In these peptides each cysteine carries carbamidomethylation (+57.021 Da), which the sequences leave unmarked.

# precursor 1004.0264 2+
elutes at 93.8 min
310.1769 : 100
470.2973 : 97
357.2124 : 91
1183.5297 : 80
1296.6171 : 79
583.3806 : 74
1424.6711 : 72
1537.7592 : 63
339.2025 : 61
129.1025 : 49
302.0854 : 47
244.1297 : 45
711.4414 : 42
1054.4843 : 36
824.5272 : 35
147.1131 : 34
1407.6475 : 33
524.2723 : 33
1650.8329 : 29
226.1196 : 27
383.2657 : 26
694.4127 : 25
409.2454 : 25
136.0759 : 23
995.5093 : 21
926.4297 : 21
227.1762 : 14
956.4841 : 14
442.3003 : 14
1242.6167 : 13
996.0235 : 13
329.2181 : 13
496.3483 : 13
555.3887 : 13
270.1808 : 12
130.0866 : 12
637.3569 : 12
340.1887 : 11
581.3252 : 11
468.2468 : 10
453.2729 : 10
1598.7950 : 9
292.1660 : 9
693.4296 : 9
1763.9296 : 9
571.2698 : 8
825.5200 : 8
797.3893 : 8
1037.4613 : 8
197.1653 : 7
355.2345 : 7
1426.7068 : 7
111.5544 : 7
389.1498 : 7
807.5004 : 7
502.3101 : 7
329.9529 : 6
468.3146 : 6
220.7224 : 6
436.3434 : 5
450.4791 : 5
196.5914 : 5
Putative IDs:
1. DKLLLQIEQECLDVYK, probability 99%
Elemental formula: C89H147N21O29S
Precursor error: -0.6 ppm
Explained intensity: 85%
Bond coverage: 14 of 15
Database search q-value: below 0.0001
Neutral mass: 2006.038 Da
Annotated peaks: y2 at 310.18; b4 at 470.30; b3 at 357.21; y9 at 1183.53; y10 at 1296.62; b5 at 583.38; y11 at 1424.67; y12 at 1537.76; b3-H2O at 339.20; y1-H2O at 129.10; b2 at 244.13; b6 at 711.44; y8 at 1054.48; b7 at 824.53; y1 at 147.11; y11-NH3 at 1407.65; y4 at 524.27; y13 at 1650.83; b2-H2O at 226.12; b6-NH3 at 694.41; y3 at 409.25; imm(Y) at 136.08; precursor-NH3++ at 995.51; y7 at 926.43; int LL at 227.18; a4 at 442.30; a3 at 329.22; a5 at 555.39; y1-NH3 at 130.09; y5 at 637.36; b3-NH3 at 340.19; b4-NH3 at 453.27; y2-H2O at 292.17; b6-H2O at 693.43; y14 at 1763.93; y6 at 797.39; y8-NH3 at 1037.46; int LLQ at 355.23; int CLD at 389.15; b7-NH3 at 807.50

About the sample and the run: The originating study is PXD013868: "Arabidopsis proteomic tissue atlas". The sample comes from Arabidopsis thaliana. The sample: strain: Columbia-0; genotype: wild type. Proteins were subjected to digestion with trypsin. Instrument: Q Exactive HF (fragmentation by HCD).